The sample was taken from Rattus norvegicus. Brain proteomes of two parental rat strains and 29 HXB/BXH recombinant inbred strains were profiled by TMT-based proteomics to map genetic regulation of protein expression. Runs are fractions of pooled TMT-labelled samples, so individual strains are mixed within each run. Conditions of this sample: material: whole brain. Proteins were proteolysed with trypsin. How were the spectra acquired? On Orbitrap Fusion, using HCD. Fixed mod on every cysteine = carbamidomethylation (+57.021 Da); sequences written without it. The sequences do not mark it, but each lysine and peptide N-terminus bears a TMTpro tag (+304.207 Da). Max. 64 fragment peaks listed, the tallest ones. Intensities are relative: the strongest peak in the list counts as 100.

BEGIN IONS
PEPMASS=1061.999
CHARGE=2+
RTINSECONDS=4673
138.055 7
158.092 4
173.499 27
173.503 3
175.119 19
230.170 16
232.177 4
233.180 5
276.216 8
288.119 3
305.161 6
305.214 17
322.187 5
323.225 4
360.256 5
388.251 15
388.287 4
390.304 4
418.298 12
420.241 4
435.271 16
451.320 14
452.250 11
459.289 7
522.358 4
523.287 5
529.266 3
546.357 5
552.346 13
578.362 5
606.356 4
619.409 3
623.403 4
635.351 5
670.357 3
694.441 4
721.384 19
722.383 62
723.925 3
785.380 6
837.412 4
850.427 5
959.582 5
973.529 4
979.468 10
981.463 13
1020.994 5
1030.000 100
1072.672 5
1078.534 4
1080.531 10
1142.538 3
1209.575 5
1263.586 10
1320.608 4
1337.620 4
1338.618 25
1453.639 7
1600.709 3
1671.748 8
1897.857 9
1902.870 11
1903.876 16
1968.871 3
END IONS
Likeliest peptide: M[Oxidation]AFDEEVGSDSAELFR
Match confidence: secure
Formula: C85[13C]7H140N20[15N]2O33S | Calculated mass: 2121.9849 Da | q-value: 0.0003 | Order not fixed by the main ion series: G8-S9, A12-E13
Peak identities:
y1-17: 158.092
y1: 175.119
int. SAE: 288.119
y2-17: 305.161
whole tag: 305.214
y2: 322.187
y3: 435.271
b1: 452.250
b2-64: 459.289
b2: 523.287
b3-64: 606.356
y5: 635.351
b3: 670.357
b4-64: 721.384
y6: 722.383
b4: 785.380
y7: 837.412
b5-64: 850.427
b6-64: 979.468
y9: 981.463
parent-64^2: 1030.000
b7-64: 1078.534
y10: 1080.531
b7: 1142.538
y11: 1209.575
y12-18: 1320.608
b10-64: 1337.620
y12: 1338.618
y13: 1453.639
y14: 1600.709
y15: 1671.748